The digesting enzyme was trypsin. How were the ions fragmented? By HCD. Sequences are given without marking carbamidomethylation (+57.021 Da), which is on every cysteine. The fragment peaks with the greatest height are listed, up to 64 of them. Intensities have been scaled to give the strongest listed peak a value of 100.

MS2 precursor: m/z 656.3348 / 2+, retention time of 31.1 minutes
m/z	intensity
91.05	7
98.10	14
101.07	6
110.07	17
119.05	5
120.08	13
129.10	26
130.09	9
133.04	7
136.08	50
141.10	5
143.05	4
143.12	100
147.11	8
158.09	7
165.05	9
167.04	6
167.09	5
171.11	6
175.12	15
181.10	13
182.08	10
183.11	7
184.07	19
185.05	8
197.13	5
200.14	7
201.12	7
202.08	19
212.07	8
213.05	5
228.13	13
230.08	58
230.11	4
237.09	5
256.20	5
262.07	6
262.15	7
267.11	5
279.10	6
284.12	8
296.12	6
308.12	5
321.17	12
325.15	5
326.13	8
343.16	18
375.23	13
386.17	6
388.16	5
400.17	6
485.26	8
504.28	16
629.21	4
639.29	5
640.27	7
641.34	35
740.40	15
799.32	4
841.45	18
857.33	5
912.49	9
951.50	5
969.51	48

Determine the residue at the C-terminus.
R (arginine).

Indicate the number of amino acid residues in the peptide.
12 residues in total.

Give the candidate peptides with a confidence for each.
1. NDIGATVHELSR (0.99)

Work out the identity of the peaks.
175.12 y1, 262.15 y2, 375.23 y3, 504.28 y4, 641.34 y5, 740.40 y6, 841.45 y7, 912.49 y8, 969.51 y9, 485.26 y9^2, 230.08 b2, 343.16 b3, 158.09 y1-NH3, 951.50 y9-H2O, 212.07 b2-H2O, 213.05 b2-NH3, 325.15 b3-H2O, 326.13 b3-NH3, 202.08 a2, 143.12 int IG-CO, 171.11 int IG, 183.11 int TV-H2O, 201.12 int TV, 230.11 int GAT, 267.11 int HE, 110.07 H immonium

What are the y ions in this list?
y1, y2, y3, y4, y5, y6, y7, y8 and y9.

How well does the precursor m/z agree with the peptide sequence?
Theoretical m/z = 656.3362, thus error = -2.2 ppm.